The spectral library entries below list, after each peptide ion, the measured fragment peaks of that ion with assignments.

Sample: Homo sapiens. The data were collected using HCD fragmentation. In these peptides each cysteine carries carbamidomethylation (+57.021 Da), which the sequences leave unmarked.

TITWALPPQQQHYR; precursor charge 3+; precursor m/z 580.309
110.072	8	Imm-H
120.082	10	?
129.067	2	?
129.103	6	?
130.066	3	?
132.081	3	?
136.076	3	Imm-Y
143.119	2	?
147.114	6	?
157.135	3	?
159.092	4	Imm-W
169.135	3	?
173.130	2	?
175.120	6	y(1)
183.150	3	?
187.088	2	?
187.145	49	a(2)
197.129	2	b(2)-H2O
201.124	2	?
215.140	18	b(2)
219.150	12	?
226.120	2	int. PQ
230.131	1	int. WA-CO
242.115	3	?
247.146	4	?
258.126	6	int. WA
260.141	11	int. TW-CO
267.110	9	?
288.136	15	int. TW
294.183	4	?
298.177	3	b(3)-H2O
316.189	5	b(3)
355.073	1	?
357.071	3	?
359.173	20	int. TWA
362.175	5	?
380.195	3	?
398.752	1	?
451.232	7	int. PPQQ
472.265	3	?
477.739	2	?
478.741	16	y(7) 2+
518.754	3	y(8)-NH3 2+
527.268	100	y(8) 2+
552.278	3	?
583.812	6	y(9) 2+
589.337	2	?
600.374	14	?
603.302	3	y(4)
604.328	3	?
662.878	4	?
668.377	3	b(6)-H2O
704.326	5	?
712.870	1	?
717.419	1	?
731.361	5	y(5)
796.495	10	?
803.464	3	?
817.409	3	?
859.424	3	y(6)
865.424	3	?
911.524	6	?
956.475	15	y(7)
1053.528	36	y(8)
Posterior probability: 99%